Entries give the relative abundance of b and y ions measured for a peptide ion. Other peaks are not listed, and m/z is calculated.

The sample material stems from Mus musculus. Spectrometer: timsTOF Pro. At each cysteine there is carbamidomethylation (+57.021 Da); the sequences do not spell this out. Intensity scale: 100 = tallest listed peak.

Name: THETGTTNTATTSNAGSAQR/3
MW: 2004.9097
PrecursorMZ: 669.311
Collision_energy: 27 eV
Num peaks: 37
303.18 42 y_2
352.18 28 y_7++
374.21 39 y_3
395.69 43 y_8++
421.69 59 b_8++
446.22 43 y_9++
461.25 71 y_4
469.20 15 b_4
472.21 48 b_9++
496.74 45 y_10++
507.73 61 b_10++
518.27 100 y_5
526.23 21 b_5
532.26 56 y_11++
558.25 84 b_11++
582.78 67 y_12++
589.31 58 y_6
608.78 43 b_12++
627.27 24 b_6
652.29 25 b_13++
703.35 90 y_7
709.31 33 b_14++
728.32 32 b_7
744.83 95 b_15++
773.34 41 b_16++
790.38 73 y_8
816.86 62 b_17++
819.89 49 y_17++
842.36 48 b_8
852.38 23 b_18++
884.41 51 y_18++
891.43 43 y_9
916.41 22 b_19++
943.41 36 b_9
992.48 65 y_10
1014.45 26 b_10
1063.51 50 y_11

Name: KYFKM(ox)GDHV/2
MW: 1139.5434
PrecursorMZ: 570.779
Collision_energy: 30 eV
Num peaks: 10
370.17 65 y_3
427.19 79 y_4
439.23 67 b_3
567.33 85 b_4
574.23 68 y_5
702.32 100 y_6
714.36 41 b_5
849.39 85 y_7
886.41 58 b_7
1012.46 78 y_8

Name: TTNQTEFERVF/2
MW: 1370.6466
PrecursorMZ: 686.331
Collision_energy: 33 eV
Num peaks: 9
421.26 82 y_3
445.20 100 b_4
546.25 11 b_5
550.30 51 y_4
697.37 76 y_5
826.41 27 y_6
927.46 66 y_7
951.41 34 b_8
1055.52 21 y_8

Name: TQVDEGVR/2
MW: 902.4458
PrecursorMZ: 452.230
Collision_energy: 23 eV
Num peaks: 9
329.18 28 b_3
331.21 50 y_3
444.21 31 b_4
460.25 44 y_4
573.25 32 b_5
575.28 75 y_5
674.35 100 y_6
729.34 12 b_7
802.41 13 y_7